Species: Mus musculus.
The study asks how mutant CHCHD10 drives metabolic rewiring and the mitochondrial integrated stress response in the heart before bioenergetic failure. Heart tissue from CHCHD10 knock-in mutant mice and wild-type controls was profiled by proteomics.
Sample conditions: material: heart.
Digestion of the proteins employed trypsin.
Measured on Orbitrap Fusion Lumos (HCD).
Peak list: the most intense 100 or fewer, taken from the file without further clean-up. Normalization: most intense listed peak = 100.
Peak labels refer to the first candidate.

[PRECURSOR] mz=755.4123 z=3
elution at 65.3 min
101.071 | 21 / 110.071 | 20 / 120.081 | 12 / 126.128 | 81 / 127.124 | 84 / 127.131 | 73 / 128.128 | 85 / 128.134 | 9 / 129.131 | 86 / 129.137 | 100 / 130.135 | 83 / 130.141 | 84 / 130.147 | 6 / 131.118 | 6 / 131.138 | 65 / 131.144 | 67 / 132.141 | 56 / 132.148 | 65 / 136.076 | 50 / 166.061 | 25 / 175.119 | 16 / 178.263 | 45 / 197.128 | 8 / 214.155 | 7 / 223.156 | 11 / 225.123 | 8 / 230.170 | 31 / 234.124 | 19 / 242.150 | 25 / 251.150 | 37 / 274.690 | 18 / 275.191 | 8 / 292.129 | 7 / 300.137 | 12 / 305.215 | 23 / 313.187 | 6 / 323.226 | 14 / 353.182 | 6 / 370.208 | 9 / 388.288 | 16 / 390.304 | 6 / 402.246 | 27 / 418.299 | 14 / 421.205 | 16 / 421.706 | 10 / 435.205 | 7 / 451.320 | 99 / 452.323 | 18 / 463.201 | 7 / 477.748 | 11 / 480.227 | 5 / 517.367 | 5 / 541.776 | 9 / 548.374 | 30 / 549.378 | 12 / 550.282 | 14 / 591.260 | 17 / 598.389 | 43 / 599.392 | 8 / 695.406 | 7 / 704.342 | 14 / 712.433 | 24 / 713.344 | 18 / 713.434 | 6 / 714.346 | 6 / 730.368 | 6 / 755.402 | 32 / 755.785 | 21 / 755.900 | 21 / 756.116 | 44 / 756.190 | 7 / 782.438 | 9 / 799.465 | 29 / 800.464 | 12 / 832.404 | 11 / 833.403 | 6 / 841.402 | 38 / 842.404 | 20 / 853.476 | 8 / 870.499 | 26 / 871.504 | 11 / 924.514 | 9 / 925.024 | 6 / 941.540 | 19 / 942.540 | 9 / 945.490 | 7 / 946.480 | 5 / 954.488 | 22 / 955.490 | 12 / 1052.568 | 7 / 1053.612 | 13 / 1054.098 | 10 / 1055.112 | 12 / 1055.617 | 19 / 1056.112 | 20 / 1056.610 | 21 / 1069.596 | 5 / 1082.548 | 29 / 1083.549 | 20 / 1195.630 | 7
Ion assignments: 451.320 y1 +K(+304.21); 598.389 y2 +F; 712.433 y3 +N; 799.465 y4 +S; 870.499 y5 +A; 941.540 y6 +A; 1069.596 y7 +Q; 251.150 b2 +IH; 550.282 b5 +PMA; 713.344 b6 +Y; 841.402 b7 +Q; 421.205 b7²⁺; 954.488 b8 +L; 477.748 b8²⁺; 1082.548 b9 +Q; 541.776 b9²⁺; 1195.630 b10 +L; 695.406 y3-NH3; 782.438 y4-NH3; 853.476 y5-NH3; 924.514 y6-NH3; 1052.568 y7-NH3; 223.156 a2; 214.155 int QL-CO; 242.150 int QL; 292.129 int YQ; 300.137 int PMA; 313.187 int LQA; 370.208 int QLQ; 463.201 int PMAY; 591.260 int PMAYQ; 704.342 int PMAYQL; 101.071 Imm-Q; 110.071 Imm-H; 120.081 Imm-F; 136.076 Imm-Y; 305.215 cleaved tag; 126.128 reporter ion; 127.124 reporter ion; 127.131 reporter ion; 128.128 reporter ion; 128.134 reporter ion; 129.131 reporter ion; 129.137 reporter ion; 130.135 reporter ion; 130.141 reporter ion; 130.147 reporter ion; 131.138 reporter ion; 131.144 reporter ion; 132.141 reporter ion; 132.148 reporter ion; 421.706 b7²⁺ iso1; 452.323 y1 iso1; 599.392 y2 iso1; 713.434 y3 iso1; 714.346 b6 iso1; 800.464 y4 iso1; 842.404 b7 iso1; 871.504 y5 iso1; 942.540 y6 iso1; 955.490 b8 iso1; 1083.549 b9 iso1
Interpretation: IHPMAYQLQLQAASNFK(+304.21)
Confidence: 0.99
Mods: a TMTpro tag on K17 | Formula: C97[13C]7H163N25[15N]2O27S | Calculated mass: 2263.2108 Da | Mass error: +1.9 ppm | Intensity explained: 75% | Backbone bonds with an ion: 13 of 16 | Source protein: Casein kinase II subunit beta (Csnk2b, P67871) | Neutral mass: 2263.215 Da | Order taken from the database: I1-H2, P3-A5